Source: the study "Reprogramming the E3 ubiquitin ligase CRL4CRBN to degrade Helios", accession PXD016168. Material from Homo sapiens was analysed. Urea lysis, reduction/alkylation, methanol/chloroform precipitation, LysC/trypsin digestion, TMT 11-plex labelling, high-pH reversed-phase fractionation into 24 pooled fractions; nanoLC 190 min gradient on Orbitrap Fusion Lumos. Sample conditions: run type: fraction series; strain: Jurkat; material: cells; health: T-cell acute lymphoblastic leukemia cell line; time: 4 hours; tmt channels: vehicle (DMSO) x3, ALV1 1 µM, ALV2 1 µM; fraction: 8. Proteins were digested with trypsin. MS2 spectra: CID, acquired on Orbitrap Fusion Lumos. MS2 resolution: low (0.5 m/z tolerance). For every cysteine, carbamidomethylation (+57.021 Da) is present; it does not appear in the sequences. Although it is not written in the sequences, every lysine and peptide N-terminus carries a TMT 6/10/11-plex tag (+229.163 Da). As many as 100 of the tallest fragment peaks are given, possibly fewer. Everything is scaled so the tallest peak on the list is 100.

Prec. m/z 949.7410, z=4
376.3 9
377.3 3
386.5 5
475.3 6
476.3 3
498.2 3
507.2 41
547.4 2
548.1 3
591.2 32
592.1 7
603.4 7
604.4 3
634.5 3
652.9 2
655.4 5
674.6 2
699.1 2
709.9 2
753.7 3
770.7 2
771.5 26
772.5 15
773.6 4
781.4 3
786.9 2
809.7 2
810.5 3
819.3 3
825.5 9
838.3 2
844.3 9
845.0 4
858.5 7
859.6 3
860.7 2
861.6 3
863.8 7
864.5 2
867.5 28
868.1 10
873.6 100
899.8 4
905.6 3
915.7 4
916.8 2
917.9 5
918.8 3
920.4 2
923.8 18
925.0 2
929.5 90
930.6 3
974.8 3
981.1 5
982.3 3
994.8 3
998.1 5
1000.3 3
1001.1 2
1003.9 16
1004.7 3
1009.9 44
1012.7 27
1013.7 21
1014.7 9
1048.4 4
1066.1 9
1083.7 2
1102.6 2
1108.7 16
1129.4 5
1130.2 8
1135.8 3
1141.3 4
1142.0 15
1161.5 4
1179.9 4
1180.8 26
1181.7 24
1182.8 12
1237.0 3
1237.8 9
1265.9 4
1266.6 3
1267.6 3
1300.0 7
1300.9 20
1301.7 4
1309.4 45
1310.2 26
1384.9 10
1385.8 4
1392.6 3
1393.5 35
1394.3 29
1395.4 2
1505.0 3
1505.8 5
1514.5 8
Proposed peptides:
1. SRPEAVSHPLNTVTEDMYTNGSPAPGSPAQVK - 99%
PTMs: only the fixed ones
Formula: C158[13C]8H265N43[15N]2O54S
Theoretical neutral mass: 3794.9303 Da
Explained intensity: 31%
Cleavages seen: 12 of 31
Protein: 55 kDa erythrocyte membrane protein (MPP1, Q00013)
Location: 31-62
Species: Homo sapiens
Peak assignments: y1 at 376.3, y1 13C at 377.3, y2 at 475.3, y8^2+ or b12^3+ at 507.2, y10^2+ at 591.2, y3 at 603.4, y3 13C at 604.4, y4 at 674.6, y5 at 771.5, y5 13C at 772.5, y6 at 858.5, y6 13C at 859.6, y7 at 915.7, y7 13C at 916.8, y27^3+ at 1009.9, y8 at 1012.7, y8 13C at 1013.7, y9 at 1083.7, y30^3+ at 1108.7, y10 at 1180.8, y10 13C at 1181.7